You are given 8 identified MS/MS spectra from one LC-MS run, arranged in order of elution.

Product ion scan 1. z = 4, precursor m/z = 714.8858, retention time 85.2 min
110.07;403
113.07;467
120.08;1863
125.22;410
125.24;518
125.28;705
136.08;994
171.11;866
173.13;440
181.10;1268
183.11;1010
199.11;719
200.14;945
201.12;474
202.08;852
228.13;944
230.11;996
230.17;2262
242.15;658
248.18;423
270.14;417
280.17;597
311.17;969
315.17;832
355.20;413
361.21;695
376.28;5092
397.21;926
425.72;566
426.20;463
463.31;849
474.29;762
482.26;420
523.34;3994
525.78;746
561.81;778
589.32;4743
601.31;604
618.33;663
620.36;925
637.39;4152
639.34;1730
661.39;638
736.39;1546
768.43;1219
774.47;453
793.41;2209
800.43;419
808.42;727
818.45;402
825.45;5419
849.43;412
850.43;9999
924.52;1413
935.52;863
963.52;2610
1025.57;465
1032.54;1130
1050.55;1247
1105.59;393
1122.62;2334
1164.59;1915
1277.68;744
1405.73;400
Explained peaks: 120.08 -> imm(F), 171.11 -> internal GL, 173.13 -> internal LS-CO, 181.10 -> internal PT-H2O, 183.11 -> internal LS-H2O, 199.11 -> internal PT, 200.14 -> internal NL-CO, 201.12 -> internal LS, 202.08 -> internal SN, 228.13 -> internal NL, 230.11 -> internal TQ, 230.17 -> tag ion, 242.15 -> internal LQ, 315.17 -> internal LSN, 355.20 -> internal PTVG, 361.21 -> b1, 376.28 -> y1, 474.29 -> b2, 523.34 -> y2, 561.81 -> y8++, 589.32 -> b3, 620.36 -> y3-NH3, 637.39 -> y3, 736.39 -> b4, 768.43 -> y4, 793.41 -> b5, 808.42 -> y5-NH3, 825.45 -> y5, 850.43 -> b6, 924.52 -> y6, 935.52 -> a7, 963.52 -> b7, 1025.57 -> y7, 1032.54 -> b8-H2O, 1050.55 -> b8, 1105.59 -> y8-NH3, 1122.62 -> y8, 1164.59 -> b9, 1277.68 -> b10, 1405.73 -> b11
Best candidate: (+229.16)-MLDFGGLSNLQVTQPTVGMNFK(+229.16) isolated at M+1 [high]
Precursor neutral mass: 2855.514 Da (M+1 peak)

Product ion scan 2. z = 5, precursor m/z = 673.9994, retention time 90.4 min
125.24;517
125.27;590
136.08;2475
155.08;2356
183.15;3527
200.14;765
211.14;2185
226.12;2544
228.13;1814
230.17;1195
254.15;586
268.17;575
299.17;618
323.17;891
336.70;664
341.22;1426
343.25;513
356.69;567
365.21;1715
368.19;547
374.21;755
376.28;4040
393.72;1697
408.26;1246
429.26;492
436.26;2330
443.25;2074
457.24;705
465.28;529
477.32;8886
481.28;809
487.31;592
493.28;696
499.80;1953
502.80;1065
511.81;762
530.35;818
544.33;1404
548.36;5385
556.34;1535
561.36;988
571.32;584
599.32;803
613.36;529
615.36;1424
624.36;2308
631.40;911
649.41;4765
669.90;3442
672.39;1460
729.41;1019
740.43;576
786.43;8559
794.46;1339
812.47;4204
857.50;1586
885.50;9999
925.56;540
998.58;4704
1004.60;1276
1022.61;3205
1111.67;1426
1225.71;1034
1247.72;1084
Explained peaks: 136.08 -> imm(Y), 155.08 -> internal GP, 183.15 -> internal PL-CO, 200.14 -> internal IN-CO, 211.14 -> internal PL, 226.12 -> internal PGA, 228.13 -> internal IN, 230.17 -> tag ion, 268.17 -> internal LGP, 299.17 -> internal NIA, 323.17 -> internal PGAP, 341.22 -> internal IIN, 343.25 -> b1, 374.21 -> internal PIY, 376.28 -> y1, 436.26 -> internal PLPGA, 477.32 -> y2, 487.31 -> b3, 502.80 -> y7-H2O++, 511.81 -> y7++, 530.35 -> y3-H2O, 544.33 -> b4, 548.36 -> y3, 599.32 -> internal PGAPIY, 615.36 -> y10-H2O++, 624.36 -> y10++, 631.40 -> y4-H2O, 649.41 -> y4, 672.39 -> b5, 729.41 -> b6, 786.43 -> b7, 794.46 -> y5-H2O, 812.47 -> y5, 857.50 -> a8, 885.50 -> b8, 925.56 -> y6, 998.58 -> b9, 1004.60 -> y7-H2O, 1022.61 -> y7, 1111.67 -> b10, 1225.71 -> b11, 1247.72 -> y10
Best candidate: (+229.16)-LSGGQGGVIINIASLAGLGPLPGAPIYTATK(+229.16) isolated at M+1 [high]
Precursor neutral mass: 3364.961 Da (M+1 peak)

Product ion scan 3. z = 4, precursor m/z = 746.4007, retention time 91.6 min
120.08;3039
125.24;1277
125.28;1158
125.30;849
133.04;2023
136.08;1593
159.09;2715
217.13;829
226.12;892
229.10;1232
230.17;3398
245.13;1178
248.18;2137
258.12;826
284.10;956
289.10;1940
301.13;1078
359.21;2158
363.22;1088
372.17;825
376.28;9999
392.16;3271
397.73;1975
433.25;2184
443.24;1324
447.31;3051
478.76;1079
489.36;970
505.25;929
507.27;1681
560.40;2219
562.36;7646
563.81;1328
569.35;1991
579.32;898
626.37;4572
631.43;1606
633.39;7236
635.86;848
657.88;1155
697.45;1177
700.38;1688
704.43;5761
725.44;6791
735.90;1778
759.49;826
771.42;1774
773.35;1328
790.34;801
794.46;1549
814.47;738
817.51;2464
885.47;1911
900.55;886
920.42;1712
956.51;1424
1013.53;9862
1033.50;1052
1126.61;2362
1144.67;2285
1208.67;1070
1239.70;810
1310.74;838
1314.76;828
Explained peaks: 120.08 -> imm(F), 133.04 -> imm(C(cam)), 136.08 -> imm(Y), 159.09 -> imm(W), 217.13 -> internal PF-CO, 230.17 -> tag ion, 245.13 -> internal PF, 258.12 -> internal AW, 289.10 -> internal C(+57.02)AG, 301.13 -> internal WN, 359.21 -> b1, 372.17 -> internal AWN, 376.28 -> y1, 392.16 -> internal PFM(+15.99), 505.25 -> internal PFM(+15.99)I, 562.36 -> y2, 569.35 -> b3, 626.37 -> b4, 633.39 -> y3, 697.45 -> a5, 704.43 -> y4, 725.44 -> b5, 817.51 -> y5, 885.47 -> b6, 900.55 -> y6-CH4SO, 956.51 -> b7, 1013.53 -> b8, 1126.61 -> b9, 1144.67 -> y8-CH4SO, 1208.67 -> y8, 1239.70 -> b10, 1310.74 -> b11
Best candidate: (+229.16)-EPLGVC(+57.02)AGILAWNYPFM(+15.99)IAAWK(+229.16) isolated at M+1 [fairly high]
Precursor neutral mass: 2981.574 Da (M+1 peak)

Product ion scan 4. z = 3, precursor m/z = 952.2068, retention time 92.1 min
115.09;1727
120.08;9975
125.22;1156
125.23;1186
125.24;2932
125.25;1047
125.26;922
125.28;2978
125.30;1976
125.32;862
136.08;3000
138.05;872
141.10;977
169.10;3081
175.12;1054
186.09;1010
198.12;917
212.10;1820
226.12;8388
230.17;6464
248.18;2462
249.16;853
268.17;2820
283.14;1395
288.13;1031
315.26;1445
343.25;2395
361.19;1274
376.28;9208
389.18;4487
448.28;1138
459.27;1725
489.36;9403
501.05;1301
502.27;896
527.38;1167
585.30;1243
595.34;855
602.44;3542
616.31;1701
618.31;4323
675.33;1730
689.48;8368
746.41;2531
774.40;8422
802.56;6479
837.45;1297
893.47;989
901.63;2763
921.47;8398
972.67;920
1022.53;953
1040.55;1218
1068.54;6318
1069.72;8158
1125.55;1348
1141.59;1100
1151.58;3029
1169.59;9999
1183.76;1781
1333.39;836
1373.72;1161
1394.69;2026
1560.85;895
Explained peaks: 120.08 -> imm(F), 136.08 -> imm(Y), 141.10 -> internal PA-CO, 169.10 -> internal PA, 198.12 -> internal PQ-CO, 212.10 -> internal NP, 226.12 -> internal PQ, 230.17 -> tag ion, 268.17 -> internal PAV, 283.14 -> internal NPA, 315.26 -> a1, 343.25 -> b1, 376.28 -> y1, 389.18 -> internal PQY, 489.36 -> y2, 502.27 -> internal PQYL, 602.44 -> y3, 616.31 -> internal PQYLN, 618.31 -> b3, 675.33 -> b4, 689.48 -> y4, 746.41 -> a5, 774.40 -> b5, 802.56 -> y5, 893.47 -> a6, 901.63 -> y6, 921.47 -> b6, 972.67 -> y7, 1040.55 -> a7, 1068.54 -> b7, 1069.72 -> y8, 1141.59 -> a8, 1151.58 -> b8-H2O, 1169.59 -> b8, 1183.76 -> y9, 1394.69 -> b10
Best candidate: (+229.16)-IC(+57.02)DGVFFTPQYLNPAVISLLK(+229.16) isolated at M+1 [high]
Precursor neutral mass: 2853.599 Da (M+1 peak)

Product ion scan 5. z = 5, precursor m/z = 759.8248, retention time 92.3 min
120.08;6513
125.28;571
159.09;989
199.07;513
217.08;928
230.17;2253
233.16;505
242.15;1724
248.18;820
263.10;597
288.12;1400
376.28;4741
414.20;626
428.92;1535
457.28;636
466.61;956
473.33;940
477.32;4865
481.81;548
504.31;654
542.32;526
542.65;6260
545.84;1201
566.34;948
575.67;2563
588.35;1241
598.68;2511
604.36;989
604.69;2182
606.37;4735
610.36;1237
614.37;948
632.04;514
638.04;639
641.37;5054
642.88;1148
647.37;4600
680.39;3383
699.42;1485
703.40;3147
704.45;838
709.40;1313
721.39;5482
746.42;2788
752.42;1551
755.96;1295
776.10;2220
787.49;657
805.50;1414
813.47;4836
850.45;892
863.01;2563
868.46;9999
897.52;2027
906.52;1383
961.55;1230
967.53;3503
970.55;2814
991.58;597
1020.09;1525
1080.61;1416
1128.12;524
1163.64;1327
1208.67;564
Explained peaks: 120.08 -> imm(F), 199.07 -> internal SE-H2O, 217.08 -> internal SE, 230.17 -> tag ion, 242.15 -> internal LQ, 263.10 -> internal FD, 288.12 -> internal SEA, 376.28 -> y1, 428.92 -> b7+++, 466.61 -> b8+++, 477.32 -> y2, 481.81 -> b4++, 504.31 -> b9+++, 542.65 -> b10+++, 545.84 -> b5++, 575.67 -> b11+++, 588.35 -> y3-H2O, 604.69 -> b12+++, 606.37 -> y3, 614.37 -> b6++, 642.88 -> b7++, 647.37 -> b13+++, 680.39 -> b14+++, 699.42 -> b8++, 709.40 -> b15+++, 721.39 -> y4, 752.42 -> b16+++, 755.96 -> b9++, 776.10 -> b17+++, 813.47 -> b10++, 850.45 -> y5-H2O, 863.01 -> b11++, 868.46 -> y5, 897.52 -> b12-H2O++, 906.52 -> b12++, 961.55 -> b13-H2O++, 967.53 -> y6, 970.55 -> b13++, 1020.09 -> b14++, 1080.61 -> y7, 1128.12 -> b16++, 1163.64 -> b17++, 1208.67 -> y8
Best candidate: (+229.16)-K(+229.16)FVEQHGLLDVSQVSEAFLQLVFDETK(+229.16) isolated at M+1 [high]
Precursor neutral mass: 3794.088 Da (M+1 peak)

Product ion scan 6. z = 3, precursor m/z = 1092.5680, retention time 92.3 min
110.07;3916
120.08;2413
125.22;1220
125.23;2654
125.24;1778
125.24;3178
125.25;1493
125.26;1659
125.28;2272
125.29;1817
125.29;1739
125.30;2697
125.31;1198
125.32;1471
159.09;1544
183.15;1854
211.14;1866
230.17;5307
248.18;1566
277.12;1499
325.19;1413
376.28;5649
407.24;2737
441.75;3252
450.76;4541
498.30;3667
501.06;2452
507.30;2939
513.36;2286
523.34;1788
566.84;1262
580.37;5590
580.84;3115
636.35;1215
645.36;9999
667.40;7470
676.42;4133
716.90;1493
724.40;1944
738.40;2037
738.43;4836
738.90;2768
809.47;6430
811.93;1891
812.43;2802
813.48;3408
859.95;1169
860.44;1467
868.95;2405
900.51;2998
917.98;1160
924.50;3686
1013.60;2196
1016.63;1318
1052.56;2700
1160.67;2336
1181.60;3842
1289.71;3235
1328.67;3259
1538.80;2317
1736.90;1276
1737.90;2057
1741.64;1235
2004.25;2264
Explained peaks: 110.07 -> imm(H), 120.08 -> imm(F), 159.09 -> imm(W), 183.15 -> internal PL-CO, 211.14 -> internal PL, 230.17 -> tag ion, 277.12 -> internal FE, 325.19 -> internal NPL, 376.28 -> y1, 407.24 -> b5++, 441.75 -> b6-H2O++, 450.76 -> b6++, 498.30 -> b7-H2O++, 507.30 -> b7++, 513.36 -> b3, 523.34 -> y2, 580.37 -> y3, 580.84 -> b8++, 636.35 -> b9-H2O++, 645.36 -> b9++, 667.40 -> y4, 676.42 -> b4, 738.40 -> b10++, 738.43 -> y5, 738.90 -> b10++ isotope, 809.47 -> y6, 811.93 -> b11++, 812.43 -> b11++ isotope, 813.48 -> b5, 859.95 -> b12-H2O++, 860.44 -> b12-NH3++, 868.95 -> b12++, 900.51 -> b6, 924.50 -> y7, 1013.60 -> b7, 1052.56 -> y8, 1160.67 -> b8, 1181.60 -> y9, 1289.71 -> b9, 1328.67 -> y10, 1538.80 -> y12, 1736.90 -> b12, 1737.90 -> b12 isotope
Best candidate: (+229.16)-LGLYHSLFEWFNPLFEQDAASGFK(+229.16) isolated at M+1 [fairly high] or (+229.16)-LGLYHSLFEWFN(+0.98)PLFEQDAASGFK(+229.16) [very low]
The 1 Da shift has two readings: isotope or deamidation.
Precursor neutral mass: 3274.682 Da (M+1 peak)

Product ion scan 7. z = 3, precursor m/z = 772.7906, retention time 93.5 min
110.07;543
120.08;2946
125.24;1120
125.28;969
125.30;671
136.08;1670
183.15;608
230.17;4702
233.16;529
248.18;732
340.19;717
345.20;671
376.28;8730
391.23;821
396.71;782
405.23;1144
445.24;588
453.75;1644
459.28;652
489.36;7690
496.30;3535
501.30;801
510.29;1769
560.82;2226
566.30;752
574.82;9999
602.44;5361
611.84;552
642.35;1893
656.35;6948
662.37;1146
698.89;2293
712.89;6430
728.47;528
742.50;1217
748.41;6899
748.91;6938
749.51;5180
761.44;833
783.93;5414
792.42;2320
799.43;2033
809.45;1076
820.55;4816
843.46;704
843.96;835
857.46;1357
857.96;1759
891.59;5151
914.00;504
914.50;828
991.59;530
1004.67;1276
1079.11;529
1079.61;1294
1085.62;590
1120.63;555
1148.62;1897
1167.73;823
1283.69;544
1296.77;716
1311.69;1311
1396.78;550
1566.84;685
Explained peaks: 120.08 -> imm(F), 136.08 -> imm(Y), 230.17 -> tag ion, 340.19 -> internal PIE, 345.20 -> b1, 376.28 -> y1, 396.71 -> b5-NH3++, 405.23 -> b5++, 445.24 -> b6-NH3++, 453.75 -> b6++, 489.36 -> y2, 501.30 -> b2, 510.29 -> b7++, 566.30 -> b8-NH3++, 574.82 -> b8++, 602.44 -> y3, 656.35 -> b9++, 712.89 -> b10++, 748.41 -> b11++, 748.91 -> b11++ isotope, 749.51 -> y4, 783.93 -> b12++, 792.42 -> b5-NH3, 809.45 -> b5, 820.55 -> y5, 857.46 -> b13++, 857.96 -> b13++ isotope, 891.59 -> y6, 914.00 -> b14++, 914.50 -> b14++ isotope, 1004.67 -> y7, 1120.63 -> a8, 1148.62 -> b8, 1167.73 -> y8, 1283.69 -> a9, 1296.77 -> y9, 1311.69 -> b9, 1566.84 -> b12
Best candidate: (+229.16)-DRPPNPIEYLAAFLLK(+229.16) isolated at M+1 [high]
Precursor neutral mass: 2315.350 Da (M+1 peak)

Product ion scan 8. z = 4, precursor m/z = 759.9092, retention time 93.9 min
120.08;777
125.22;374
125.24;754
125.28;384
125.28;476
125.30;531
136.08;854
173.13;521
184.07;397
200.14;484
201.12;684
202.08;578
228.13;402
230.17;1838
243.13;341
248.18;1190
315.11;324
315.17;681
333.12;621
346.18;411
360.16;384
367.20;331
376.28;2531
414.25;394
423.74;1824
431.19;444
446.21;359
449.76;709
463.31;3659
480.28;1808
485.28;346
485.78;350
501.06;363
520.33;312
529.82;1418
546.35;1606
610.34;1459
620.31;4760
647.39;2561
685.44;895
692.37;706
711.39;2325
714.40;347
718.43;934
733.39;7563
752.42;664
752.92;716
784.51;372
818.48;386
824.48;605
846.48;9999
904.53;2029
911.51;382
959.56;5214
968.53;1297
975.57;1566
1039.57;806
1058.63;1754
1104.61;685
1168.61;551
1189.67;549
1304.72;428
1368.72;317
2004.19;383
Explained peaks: 136.08 -> imm(Y), 173.13 -> internal SL-CO, 184.07 -> internal SN-H2O, 200.14 -> internal NL-CO, 201.12 -> internal SL, 202.08 -> internal SN, 228.13 -> internal NL, 230.17 -> tag ion, 243.13 -> internal LE, 315.11 -> internal MSN-H2O, 315.17 -> internal SNL, 333.12 -> internal MSN, 376.28 -> y1, 446.21 -> internal MSNL, 463.31 -> y2, 546.35 -> y3-CH4SO, 610.34 -> y3, 620.31 -> b4, 647.39 -> y4-CH4SO, 711.39 -> y4, 733.39 -> b5, 818.48 -> a6, 824.48 -> y5, 846.48 -> b6, 904.53 -> y7-CH4SO, 911.51 -> y6, 959.56 -> b7, 968.53 -> y7, 975.57 -> y8-CH4SO, 1039.57 -> y8, 1058.63 -> b8, 1104.61 -> y9-CH4SO, 1168.61 -> y9, 1189.67 -> b9, 1304.72 -> y11-CH4SO, 1368.72 -> y11
Best candidate: (+229.16)-TSSDLLLVMSNLYSLEAGSLTM(+15.99)SK(+229.16) isolated at M+2 [high]
Precursor neutral mass: 3035.608 Da (M+2 peak)

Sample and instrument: This sample is of Gadus morhua origin. Juvenile male Atlantic cod were injected with the Ppar agonists WY-14,643 or GW501516 at low and high dose, or with solvent control. Liver proteomics with TMT 10-plex labelling was used to study effects on lipid metabolism. The sample: material: liver. Protein digestion was performed with trypsin. Acquisition: HCD on Q Exactive.